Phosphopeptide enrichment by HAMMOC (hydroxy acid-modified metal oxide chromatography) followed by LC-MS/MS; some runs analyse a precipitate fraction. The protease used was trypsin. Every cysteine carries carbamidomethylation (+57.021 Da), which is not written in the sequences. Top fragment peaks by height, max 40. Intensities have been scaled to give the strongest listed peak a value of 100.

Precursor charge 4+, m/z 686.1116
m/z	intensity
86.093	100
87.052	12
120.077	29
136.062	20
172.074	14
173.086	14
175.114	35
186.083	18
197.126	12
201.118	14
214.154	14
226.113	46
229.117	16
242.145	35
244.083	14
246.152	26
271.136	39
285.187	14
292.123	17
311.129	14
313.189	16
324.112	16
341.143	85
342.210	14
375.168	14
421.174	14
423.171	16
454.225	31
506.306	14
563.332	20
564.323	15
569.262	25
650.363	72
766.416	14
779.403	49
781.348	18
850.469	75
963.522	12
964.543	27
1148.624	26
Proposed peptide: AGIAPQDIDETIVGNVGQIAESGFIAR (confidence 90%)
Modified residues: none
Formula: C119H193N33O41
Mass error: +5.1 ppm
Share of listed intensity explained: 59%
Cleavages seen: 12 of 26
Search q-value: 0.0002
Precursor neutral mass: 2740.417 Da
Stretches of unproven order: A1-I3, P5-I8, D9-V16, G17-Q18, F24-I25
What each peak is: y1+ 175.114, a3+ 214.154, b3+ 242.145, y2+ 246.152, int VGN 271.136, a4+ 285.187, b4+ 313.189, int PQD 341.143, y3-NH3+ 342.210, int ESGF 421.174, int PQDI 454.225, y4+ 506.306, y5+ 563.332, int PQDID 569.262, y6+ 650.363, b8+ 766.416, y7+ 779.403, y8+ 850.469, y9+ 963.522, y11+ 1148.624